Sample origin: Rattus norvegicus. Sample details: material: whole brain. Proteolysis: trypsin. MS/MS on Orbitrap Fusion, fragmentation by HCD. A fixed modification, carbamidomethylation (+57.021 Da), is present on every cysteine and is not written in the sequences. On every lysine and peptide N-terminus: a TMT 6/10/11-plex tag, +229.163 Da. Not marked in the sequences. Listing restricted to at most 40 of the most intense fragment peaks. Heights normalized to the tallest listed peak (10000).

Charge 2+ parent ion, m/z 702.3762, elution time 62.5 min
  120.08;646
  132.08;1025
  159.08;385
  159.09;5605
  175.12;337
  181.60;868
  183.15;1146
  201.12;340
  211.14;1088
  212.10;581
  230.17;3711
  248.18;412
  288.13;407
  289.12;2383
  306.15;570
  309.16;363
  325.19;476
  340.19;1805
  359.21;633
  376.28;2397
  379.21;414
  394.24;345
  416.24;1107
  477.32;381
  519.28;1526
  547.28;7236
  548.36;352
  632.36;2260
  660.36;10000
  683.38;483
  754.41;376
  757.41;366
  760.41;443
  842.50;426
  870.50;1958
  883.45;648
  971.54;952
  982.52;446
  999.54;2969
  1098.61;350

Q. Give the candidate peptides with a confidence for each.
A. EGMIPLEVWT
Match confidence: confident, 99%

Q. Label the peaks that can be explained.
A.
y2	306.15
b1	359.21
b2	416.24
b3	547.28
b4	660.36
b5	757.41
b6	870.50
b7	999.54
b8	1098.61
y2-H2O	288.13
a3	519.28
a4	632.36
a6	842.50
a7	971.54
IP-CO internal	183.15
IP internal	211.14
PLE internal	340.19
imm W	159.09
intact tag	230.17